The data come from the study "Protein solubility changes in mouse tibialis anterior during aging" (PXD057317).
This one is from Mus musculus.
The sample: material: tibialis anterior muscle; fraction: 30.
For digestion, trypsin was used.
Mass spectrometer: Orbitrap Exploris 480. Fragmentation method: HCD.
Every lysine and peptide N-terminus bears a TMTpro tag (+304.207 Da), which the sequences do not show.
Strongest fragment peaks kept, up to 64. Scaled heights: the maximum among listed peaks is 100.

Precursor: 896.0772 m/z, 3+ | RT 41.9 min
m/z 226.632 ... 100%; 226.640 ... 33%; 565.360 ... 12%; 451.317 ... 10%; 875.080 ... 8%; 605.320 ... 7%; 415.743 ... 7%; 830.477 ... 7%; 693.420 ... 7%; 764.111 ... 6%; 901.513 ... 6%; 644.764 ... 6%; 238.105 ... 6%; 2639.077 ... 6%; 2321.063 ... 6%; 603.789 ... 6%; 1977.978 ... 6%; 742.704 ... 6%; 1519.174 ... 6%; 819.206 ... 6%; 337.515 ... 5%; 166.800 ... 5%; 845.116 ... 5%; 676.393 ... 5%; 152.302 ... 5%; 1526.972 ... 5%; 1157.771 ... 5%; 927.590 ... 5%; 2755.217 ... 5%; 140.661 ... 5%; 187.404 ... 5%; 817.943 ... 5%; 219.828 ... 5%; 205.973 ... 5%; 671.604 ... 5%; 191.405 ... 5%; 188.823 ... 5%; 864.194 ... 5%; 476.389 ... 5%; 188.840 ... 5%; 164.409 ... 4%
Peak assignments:
451.317 → y1 +K
565.360 → y2 +N
693.420 → y3 +Q
830.477 → y4 +H
415.743 → y4++
901.513 → y5 +A
605.320 → b3 +GQD
676.393 → y3-NH3
Peptide call: GQDM[Oxidation]ETEGGGDSWDAHQNK (confidence 90%)
Theoretical neutral mass: 2685.2222 Da
Precursor error: -4.6 ppm
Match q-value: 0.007
Species: Mus musculus
Measured neutral mass: 2685.210 Da
Order not shown by the fragments: G1-D3, M4-D14